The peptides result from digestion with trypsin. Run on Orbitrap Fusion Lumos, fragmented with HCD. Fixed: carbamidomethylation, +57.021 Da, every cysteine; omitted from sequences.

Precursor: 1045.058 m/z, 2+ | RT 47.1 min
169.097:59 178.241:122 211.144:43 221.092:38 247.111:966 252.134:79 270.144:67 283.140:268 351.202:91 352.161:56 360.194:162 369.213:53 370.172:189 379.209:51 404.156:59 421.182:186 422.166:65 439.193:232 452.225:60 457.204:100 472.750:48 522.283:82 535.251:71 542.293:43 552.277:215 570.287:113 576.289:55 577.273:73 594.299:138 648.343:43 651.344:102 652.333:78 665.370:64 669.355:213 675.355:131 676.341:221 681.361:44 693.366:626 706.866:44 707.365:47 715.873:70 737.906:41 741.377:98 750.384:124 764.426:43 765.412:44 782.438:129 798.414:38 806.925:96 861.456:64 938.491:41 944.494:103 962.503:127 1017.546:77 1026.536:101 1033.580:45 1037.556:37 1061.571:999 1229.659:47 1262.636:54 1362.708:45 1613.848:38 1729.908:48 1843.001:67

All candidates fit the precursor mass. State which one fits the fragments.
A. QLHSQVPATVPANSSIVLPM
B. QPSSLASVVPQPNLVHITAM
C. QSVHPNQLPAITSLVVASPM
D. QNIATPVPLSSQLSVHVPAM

A. The b and y ion matches total 12 for A, 1 for B, 4 for C and 1 for D.

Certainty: 99%
Peak assignments:
- 169.097: int PA
- 211.144: int LP
- 247.111: y_2
- 252.134: int PAT-H2O
- 270.144: int PAT
- 283.140: int PAN
- 360.194: y_3
- 369.213: int VPAT
- 370.172: int PANS
- 379.209: b_3
- 452.225: int HSQV
- 457.204: int PANSS
- 522.283: b_10-H2O++
- 570.287: int PANSSI
- 576.289: b_5-H2O
- 577.273: b_5-NH3
- 594.299: b_5
- 665.370: a_6
- 675.355: b_6-H2O
- 676.341: b_6-NH3
- 693.366: b_6
- 706.866: b_14-H2O++
- 707.365: b_14-NH3++
- 715.873: b_14++
- 750.384: b_15-H2O++
- 806.925: b_16-H2O++
- 861.456: b_8
- 944.494: b_9-H2O
- 962.503: b_9
- 1033.580: a_10
- 1061.571: b_10
- 1229.659: b_12
- 1729.908: b_17
- 1843.001: b_18